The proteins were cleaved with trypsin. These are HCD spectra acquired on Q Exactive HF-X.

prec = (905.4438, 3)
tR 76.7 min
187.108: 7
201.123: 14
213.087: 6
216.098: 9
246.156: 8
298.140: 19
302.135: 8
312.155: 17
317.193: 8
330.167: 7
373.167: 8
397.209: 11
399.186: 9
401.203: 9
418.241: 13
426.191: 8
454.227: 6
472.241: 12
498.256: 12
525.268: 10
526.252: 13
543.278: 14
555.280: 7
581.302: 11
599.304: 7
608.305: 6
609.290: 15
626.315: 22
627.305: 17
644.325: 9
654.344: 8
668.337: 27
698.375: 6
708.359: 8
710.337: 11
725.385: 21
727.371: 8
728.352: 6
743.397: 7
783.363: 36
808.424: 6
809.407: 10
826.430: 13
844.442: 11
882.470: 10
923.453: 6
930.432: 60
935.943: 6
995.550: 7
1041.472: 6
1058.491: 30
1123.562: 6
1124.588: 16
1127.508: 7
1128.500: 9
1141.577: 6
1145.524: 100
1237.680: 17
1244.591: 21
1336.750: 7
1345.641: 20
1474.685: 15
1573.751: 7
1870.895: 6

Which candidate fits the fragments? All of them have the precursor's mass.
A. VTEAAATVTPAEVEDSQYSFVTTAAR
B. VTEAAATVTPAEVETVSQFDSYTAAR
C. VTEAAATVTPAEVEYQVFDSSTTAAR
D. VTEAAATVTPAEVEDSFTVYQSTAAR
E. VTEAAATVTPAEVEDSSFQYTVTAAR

B

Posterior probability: 99%
Assigned peaks:
m/z 187.11: internal VS
m/z 201.12: b2
m/z 216.10: internal SQ
m/z 246.16: y2
m/z 298.14: internal PAE
m/z 302.14: internal TEA
m/z 312.16: b3-H2O
m/z 317.19: y3
m/z 330.17: b3
m/z 397.21: internal PAEV
m/z 399.19: internal TPAE
m/z 401.20: b4
m/z 418.24: y4
m/z 454.23: b5-H2O
m/z 472.24: b5
m/z 525.27: b6-H2O
m/z 526.25: internal PAEVE
m/z 543.28: b6
m/z 581.30: y5
m/z 626.32: b7-H2O
m/z 644.33: b7
m/z 668.34: y6
m/z 725.39: b8-H2O
m/z 743.40: b8
m/z 783.36: y7
m/z 826.43: b9-H2O
m/z 844.44: b9
m/z 930.43: y8
m/z 935.94: y17^2
m/z 1041.47: y9-NH3
m/z 1058.49: y9
m/z 1123.56: b12-H2O
m/z 1127.51: y10-H2O
m/z 1128.50: y10-NH3
m/z 1141.58: b12
m/z 1145.52: y10
m/z 1244.59: y11
m/z 1345.64: y12
m/z 1474.69: y13
m/z 1573.75: y14
m/z 1870.90: y17